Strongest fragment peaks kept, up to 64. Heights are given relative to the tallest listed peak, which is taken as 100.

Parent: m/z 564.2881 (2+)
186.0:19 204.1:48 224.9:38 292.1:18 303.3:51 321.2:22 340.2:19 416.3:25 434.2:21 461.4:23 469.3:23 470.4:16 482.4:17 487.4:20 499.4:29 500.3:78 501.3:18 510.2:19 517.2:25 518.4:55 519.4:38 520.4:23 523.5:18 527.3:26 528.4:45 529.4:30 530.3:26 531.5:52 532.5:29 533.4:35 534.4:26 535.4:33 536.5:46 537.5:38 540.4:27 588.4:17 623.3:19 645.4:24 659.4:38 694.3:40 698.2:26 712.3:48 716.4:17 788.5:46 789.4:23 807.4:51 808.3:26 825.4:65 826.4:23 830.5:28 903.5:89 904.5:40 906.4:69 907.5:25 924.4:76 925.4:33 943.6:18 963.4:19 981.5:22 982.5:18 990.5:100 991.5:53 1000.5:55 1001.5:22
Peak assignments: y2 +GK at 204.1, y3 +V at 303.3, y4 +L at 416.3, y5 +A at 487.4, y6 +T at 588.4, y7 +A at 659.4, y8 +E at 788.5, y9 +D at 903.5, y10 +S at 990.5, b3 +HSD at 340.2, b7 at 712.3, b8 +L at 825.4, b9 +V at 924.4, b10 +G at 981.5, b7-H2O at 694.3, b8-H2O at 807.4, b9-H2O at 906.4, b10-H2O at 963.4, b6^2+ or y7-H2O^2+ at 321.2, b4 or y5-H2O at 469.3, y8 13C at 789.4, b8-H2O 13C at 808.3, b8 13C at 826.4, y9 13C at 904.5, b9-H2O 13C at 907.5, b9 13C at 925.4, b10 13C at 982.5, y10 13C at 991.5
Plausible peptides:
1. HSDEATALVGK - near certain, 99%
Modified residues: none | Calculated mass: 1126.5619 Da | Precursor mass error: -0.2 ppm | Explained intensity: 51% | Bonds covered: 10 of 10 | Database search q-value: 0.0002 | From protein: Aminopeptidase (TCDM_05225, V5BNS5) | Protein's organism: Trypanosoma cruzi | Measured neutral mass: 1126.562 Da | Order not fixed by the main ion series: none

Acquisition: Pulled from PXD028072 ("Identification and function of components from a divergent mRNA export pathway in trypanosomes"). The material is from Trypanosoma cruzi Dm28c. Sample conditions: strain: Dm28c; genotype: wild type. Digestion enzyme: trypsin. Instrument used: LTQ Orbitrap XL ETD. Fragments were measured at unit resolution, so match them within 0.5 m/z.